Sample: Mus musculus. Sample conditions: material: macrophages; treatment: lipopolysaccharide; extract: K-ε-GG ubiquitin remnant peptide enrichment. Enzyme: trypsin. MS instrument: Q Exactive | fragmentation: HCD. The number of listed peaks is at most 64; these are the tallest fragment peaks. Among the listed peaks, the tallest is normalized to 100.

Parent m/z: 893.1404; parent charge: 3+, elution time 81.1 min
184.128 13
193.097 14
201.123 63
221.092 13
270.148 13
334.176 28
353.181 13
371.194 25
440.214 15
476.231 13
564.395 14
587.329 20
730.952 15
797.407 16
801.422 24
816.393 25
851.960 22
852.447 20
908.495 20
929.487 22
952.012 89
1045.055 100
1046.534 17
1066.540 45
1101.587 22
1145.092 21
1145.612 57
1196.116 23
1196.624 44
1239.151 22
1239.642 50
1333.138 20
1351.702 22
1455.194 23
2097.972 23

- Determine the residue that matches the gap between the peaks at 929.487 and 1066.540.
  That is a gap of 137.053, so it matches histidine (H) (residue mass 137.059).

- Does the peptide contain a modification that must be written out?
  Negative.

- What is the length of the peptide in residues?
  Length: 24 residues.

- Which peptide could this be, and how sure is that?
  {"SLSTSLWSLTHLTALHLNDNNLAR": "almost certain, 99%"}

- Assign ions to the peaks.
  1045.06 [y18++], 952.01 [y17++], 201.12 [b2+], 1239.64 [y22++ iso1], 1066.54 [y9+], 816.39 [y7+], 371.19 [b4-H2O+], 801.42 [y14++], 1101.59 [y19++], 851.96 [y15++], 1351.70 [y12+], 1239.15 [y22++], 929.49 [y8+], 1145.09 [y20++], 908.50 [y16++], 587.33 [y5+], 476.23 [b5+], 270.15 [b3-H2O+]

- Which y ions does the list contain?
  y5, y7, y8, y9, y12, y14, y15, y16, y17, y18, y19, y20 and y22.

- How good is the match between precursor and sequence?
  The calculated value is m/z 893.1401, and the resulting error is +0.4 ppm.

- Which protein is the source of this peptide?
  CCR4-NOT transcription complex subunit 6-like (Cnot6l, Q8VEG6), residues 47 to 70.